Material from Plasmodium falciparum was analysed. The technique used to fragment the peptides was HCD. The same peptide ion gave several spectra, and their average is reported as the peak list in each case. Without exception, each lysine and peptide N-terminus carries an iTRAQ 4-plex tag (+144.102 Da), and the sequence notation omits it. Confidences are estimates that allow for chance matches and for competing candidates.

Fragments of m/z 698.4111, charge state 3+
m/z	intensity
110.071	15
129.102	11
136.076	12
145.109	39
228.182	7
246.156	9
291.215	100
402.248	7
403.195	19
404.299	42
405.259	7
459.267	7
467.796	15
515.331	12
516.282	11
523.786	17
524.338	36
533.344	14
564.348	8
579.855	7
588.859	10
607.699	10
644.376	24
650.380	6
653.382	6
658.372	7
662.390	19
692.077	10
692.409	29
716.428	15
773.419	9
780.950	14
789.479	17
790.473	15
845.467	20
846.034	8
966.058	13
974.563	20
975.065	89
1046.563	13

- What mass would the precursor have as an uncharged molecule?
  Computed: 2092.211 Da. Method: (m/z − 1.00728) × 3.

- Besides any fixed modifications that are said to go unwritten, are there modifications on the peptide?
  Negative.

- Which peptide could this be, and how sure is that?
  1. EEIKEEIKEEIK | 99%

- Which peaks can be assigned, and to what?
  291.22  y1
404.30  y2
533.34  y3
662.39  y4
467.80  y5++
524.34  y6++
588.86  y7++
653.38  y8++
789.48  y9++
564.35  y10+++
403.20  b2
516.28  b3
459.27  b5++
1046.56  b6
523.79  b6++
716.43  b8++
780.95  b9++
845.47  b10++
515.33  y3-H2O
644.38  y4-H2O
579.86  y7-H2O++
246.16  a1
692.41  prec-H2O+++
402.25  int(KE)
145.11  intact tag